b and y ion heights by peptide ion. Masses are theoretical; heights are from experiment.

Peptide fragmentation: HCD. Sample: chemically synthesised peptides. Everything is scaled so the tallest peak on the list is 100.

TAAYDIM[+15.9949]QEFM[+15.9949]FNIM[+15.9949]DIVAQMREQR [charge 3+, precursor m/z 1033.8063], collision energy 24
173.092	53	b2
244.129	100	b3
407.193	28	b4
459.732	62	y7^2
522.219	46	b5
635.304	34	b6
810.403	39	y13^2
883.937	39	y14^2
957.455	40	y15^2
1030.989	55	y16^2
1039.440	32	b9
1095.511	46	y17^2
1159.540	54	y18^2
1233.058	87	y19^2
1289.600	53	y20^2
1347.113	77	y21^2

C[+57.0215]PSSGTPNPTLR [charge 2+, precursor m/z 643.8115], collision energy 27
175.119	14	y1
258.091	19	b2
288.203	5	y2
345.123	26	b3
349.203	11	y6^2
432.155	7	b4
486.303	22	y4
489.176	5	b5
563.796	35	y11^2
590.224	17	b6
697.399	100	y6
798.447	17	y7
855.468	42	y8
942.500	34	y9
1029.532	41	y10

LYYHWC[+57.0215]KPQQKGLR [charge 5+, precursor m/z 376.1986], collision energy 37
175.119	60	y1
237.163	1	y4^2
276.168	2	y7^3
288.203	15	y2
345.224	70	y3
351.165	3	b7^3
365.222	2	y6^2
413.748	26	y7^2
473.319	36	y4
477.796	10	y8^2
479.923	8	y11^3
557.811	7	y9^2
601.378	34	y5
650.851	7	y10^2
729.437	22	y6
826.489	100	y7
954.584	14	y8
1114.615	6	y9